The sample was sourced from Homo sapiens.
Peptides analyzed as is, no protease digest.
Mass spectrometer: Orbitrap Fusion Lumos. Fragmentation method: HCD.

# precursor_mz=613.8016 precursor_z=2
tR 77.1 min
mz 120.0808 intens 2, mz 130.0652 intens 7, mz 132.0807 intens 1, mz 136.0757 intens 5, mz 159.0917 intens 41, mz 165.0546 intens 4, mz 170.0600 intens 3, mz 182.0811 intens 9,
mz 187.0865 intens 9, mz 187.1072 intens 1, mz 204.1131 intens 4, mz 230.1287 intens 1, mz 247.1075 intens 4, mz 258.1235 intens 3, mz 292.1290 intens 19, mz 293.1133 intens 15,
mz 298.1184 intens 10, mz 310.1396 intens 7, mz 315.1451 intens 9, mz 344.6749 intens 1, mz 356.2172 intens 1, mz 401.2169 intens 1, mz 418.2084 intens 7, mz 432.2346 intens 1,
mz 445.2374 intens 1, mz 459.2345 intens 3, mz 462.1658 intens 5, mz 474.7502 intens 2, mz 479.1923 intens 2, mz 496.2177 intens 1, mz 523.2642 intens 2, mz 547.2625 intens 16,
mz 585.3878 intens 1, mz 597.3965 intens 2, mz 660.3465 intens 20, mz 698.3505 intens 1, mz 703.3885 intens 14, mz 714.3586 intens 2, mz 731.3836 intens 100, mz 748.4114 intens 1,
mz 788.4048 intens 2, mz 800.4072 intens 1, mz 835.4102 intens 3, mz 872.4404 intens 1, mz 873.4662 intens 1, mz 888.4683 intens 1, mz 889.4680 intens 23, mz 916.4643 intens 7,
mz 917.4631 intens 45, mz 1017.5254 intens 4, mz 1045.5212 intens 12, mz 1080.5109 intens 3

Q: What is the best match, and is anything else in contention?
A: RQFDLAWQY
Assignment confidence: firm

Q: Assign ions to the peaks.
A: b6 731.3836 | b7 917.4631 | imm(W) 159.0917 | a7 889.4680 | b5 660.3465 | y2-18 292.1290 | b4 547.2625 | y2-17 293.1133 | a6 703.3885 | b8 1045.5212 | y1 182.0811 | int(WQ) 315.1451 | y2 310.1396 | imm(Y) 136.0757 | a8 1017.5254 | int(AW) 258.1235 | b7^2 459.2345 | y3-17 479.1923 | b8^2 523.2642 | imm(F) 120.0808 | b6-17 714.3586 | y3 496.2177 | int(AW-28) 230.1287 | b3 432.2346

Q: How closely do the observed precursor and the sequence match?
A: The calculated m/z comes out at 613.8013, for an error of +0.5 ppm.